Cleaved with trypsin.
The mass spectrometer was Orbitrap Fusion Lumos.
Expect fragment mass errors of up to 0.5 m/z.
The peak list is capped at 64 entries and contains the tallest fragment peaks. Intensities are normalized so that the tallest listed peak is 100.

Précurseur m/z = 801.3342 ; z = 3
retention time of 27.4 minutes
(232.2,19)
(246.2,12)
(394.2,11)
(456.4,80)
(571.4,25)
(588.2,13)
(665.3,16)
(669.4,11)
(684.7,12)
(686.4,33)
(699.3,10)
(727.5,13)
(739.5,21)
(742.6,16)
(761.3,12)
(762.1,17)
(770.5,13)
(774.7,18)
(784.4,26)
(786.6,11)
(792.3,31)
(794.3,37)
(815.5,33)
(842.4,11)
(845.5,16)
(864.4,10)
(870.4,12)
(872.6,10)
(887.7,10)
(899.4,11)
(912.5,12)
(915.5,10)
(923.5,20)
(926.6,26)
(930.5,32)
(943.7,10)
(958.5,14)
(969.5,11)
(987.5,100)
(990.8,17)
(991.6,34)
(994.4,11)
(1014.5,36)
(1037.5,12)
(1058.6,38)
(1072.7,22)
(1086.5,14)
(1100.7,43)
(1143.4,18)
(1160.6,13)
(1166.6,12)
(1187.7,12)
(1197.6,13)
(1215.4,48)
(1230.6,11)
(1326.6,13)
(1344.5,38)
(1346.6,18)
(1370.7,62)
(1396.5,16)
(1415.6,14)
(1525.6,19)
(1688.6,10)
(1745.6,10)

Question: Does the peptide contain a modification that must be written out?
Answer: Nope.

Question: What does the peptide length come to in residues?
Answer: 22 residues.

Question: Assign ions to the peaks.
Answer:
y9+: 987.5
y4+: 456.4
b11+: 1215.4
b12+: 1344.5
y10+: 1058.6
b15++: 794.3
y7+: 815.5
y6+: 686.4
y8+: 930.5
y16++: 926.6
y5+: 571.4
y18++: 1072.7
y17++: 990.8
b13+: 1415.6
b8+: 870.4
y8-H2O+: 912.5
y11+: 1187.7
y2+: 246.2
a8+: 842.4
y6-NH3+: 669.4
y9-H2O+: 969.5
a5+: 394.2
b13-H2O++: 699.3

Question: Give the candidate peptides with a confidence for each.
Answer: GGSGYEYRDDDEAGDEDDPLVK [firm]

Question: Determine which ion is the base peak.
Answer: The signal at m/z 987.5 is annotated y9+: the last 9 residues (GDEDDPLVK), charge 1+.

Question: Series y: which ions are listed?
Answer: y2, y4, y5, y6, y7, y8, y9, y10, y11, y16, y17 and y18.